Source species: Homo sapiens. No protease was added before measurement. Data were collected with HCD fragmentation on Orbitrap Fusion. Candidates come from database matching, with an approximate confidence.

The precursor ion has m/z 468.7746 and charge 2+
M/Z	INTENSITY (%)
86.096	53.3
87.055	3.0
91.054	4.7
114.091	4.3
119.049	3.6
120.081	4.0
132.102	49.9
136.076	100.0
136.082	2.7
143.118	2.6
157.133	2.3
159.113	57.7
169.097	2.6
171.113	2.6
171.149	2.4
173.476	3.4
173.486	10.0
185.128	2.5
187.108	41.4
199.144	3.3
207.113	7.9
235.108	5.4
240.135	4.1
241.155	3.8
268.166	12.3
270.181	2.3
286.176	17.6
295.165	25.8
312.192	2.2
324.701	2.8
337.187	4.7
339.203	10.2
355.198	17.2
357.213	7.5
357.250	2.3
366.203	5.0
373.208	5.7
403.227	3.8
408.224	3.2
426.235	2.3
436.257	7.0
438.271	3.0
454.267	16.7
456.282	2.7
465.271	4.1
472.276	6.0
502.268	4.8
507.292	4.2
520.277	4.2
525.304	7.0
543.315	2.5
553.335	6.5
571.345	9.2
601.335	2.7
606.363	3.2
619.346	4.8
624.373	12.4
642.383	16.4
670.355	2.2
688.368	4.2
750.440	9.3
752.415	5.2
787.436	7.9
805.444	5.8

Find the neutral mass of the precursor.
From (m/z − 1.00728) × 2 we get 935.535 Da.

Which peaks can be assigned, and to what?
{"immonium L/I": 86.096, "y1-H2O": 114.091, "y1": 132.102, "immonium Y": 136.076, "VA-CO internal": 143.118, "a2": 159.113, "b2-H2O": 169.097, "VA internal": 171.113, "VV-CO internal": 171.149, "b2": 187.108, "VV internal": 199.144, "AY-CO internal": 207.113, "AY internal": 235.108, "b3-H2O": 268.166, "VVA internal": 270.181, "b3": 286.176, "y2": 295.165, "b4-H2O": 355.198, "SVVA internal": 357.213, "y3": 366.203, "b4": 373.208, "b5-H2O": 454.267, "y4": 465.271, "b5": 472.276, "b6-H2O": 553.335, "b6": 571.345, "b7-H2O": 624.373, "b7": 642.383, "y7": 750.440, "b8-H2O": 787.436, "b8": 805.444}

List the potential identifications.
SVVSVVAYL (high)